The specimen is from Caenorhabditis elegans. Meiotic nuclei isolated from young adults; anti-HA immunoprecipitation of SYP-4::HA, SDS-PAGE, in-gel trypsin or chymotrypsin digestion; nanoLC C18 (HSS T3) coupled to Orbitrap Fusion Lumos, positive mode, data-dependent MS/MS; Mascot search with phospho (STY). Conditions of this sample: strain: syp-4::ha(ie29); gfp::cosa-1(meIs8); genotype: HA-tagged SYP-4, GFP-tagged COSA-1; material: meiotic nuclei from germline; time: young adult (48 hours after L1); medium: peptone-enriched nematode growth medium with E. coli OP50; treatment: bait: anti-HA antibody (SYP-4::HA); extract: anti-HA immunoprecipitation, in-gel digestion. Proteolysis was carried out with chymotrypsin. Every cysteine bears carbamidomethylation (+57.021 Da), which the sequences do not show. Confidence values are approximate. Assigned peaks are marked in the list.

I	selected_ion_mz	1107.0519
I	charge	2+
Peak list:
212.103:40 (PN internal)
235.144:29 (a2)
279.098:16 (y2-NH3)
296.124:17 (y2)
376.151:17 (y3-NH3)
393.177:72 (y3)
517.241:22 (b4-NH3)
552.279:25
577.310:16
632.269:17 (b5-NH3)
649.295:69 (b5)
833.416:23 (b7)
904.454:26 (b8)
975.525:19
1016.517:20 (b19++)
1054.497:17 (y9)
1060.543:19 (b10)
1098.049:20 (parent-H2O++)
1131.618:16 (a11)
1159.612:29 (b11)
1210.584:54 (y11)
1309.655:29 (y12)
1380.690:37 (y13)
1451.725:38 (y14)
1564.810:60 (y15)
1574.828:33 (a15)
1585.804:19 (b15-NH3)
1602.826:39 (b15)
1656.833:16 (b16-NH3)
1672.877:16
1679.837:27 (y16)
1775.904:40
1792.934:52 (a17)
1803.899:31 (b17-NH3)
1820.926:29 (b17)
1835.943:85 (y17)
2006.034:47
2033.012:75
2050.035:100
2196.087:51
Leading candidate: VYDRDLAAVGVGRTEAFPNY
Certainty: almost certain
Modified residues: none; Precursor error: -0.9 ppm; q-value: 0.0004; Protein match: Cytochrome b-c1 complex subunit 1, mitochondrial (ucr-1, P98080); Location: 440-459; Species: Caenorhabditis elegans; Neutral mass: 2212.089 Da